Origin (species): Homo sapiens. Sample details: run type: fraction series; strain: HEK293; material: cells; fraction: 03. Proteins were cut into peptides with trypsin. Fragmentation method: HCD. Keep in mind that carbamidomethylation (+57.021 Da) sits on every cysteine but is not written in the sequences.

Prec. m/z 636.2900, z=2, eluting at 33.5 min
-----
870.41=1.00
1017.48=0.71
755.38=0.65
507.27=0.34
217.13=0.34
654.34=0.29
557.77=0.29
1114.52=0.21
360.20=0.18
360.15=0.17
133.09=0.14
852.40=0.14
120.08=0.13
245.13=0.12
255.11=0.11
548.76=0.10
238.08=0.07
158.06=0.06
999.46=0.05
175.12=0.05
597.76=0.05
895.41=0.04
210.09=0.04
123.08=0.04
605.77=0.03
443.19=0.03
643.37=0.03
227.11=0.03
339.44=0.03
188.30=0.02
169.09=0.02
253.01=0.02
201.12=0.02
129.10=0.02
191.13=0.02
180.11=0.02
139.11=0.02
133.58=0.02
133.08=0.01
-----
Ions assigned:
120.08: imm(F)
158.06: b1
175.12: y1
217.13: int PF-CO
227.11: a2
238.08: b2-NH3
245.13: int PF
255.11: b2
360.15: int PFD
360.20: y3
507.27: y4
548.76: y9-H2O^2
557.77: y9^2
654.34: y5
755.38: y6
852.40: y7-H2O
870.41: y7
999.46: y8-H2O
1017.48: y8
1114.52: y9
Leading candidate: [Carbamyl]-NPFDTFFGQR
P(correct): 99%
Also possible: none close
Formula: C58H78N16O17
Calculated mass: 1270.5731 Da
Mass error: -6.0 ppm
Share of listed intensity explained: 89%
Bond coverage: 8 of 9
Organism: Homo sapiens
Observed mass: 1270.565 Da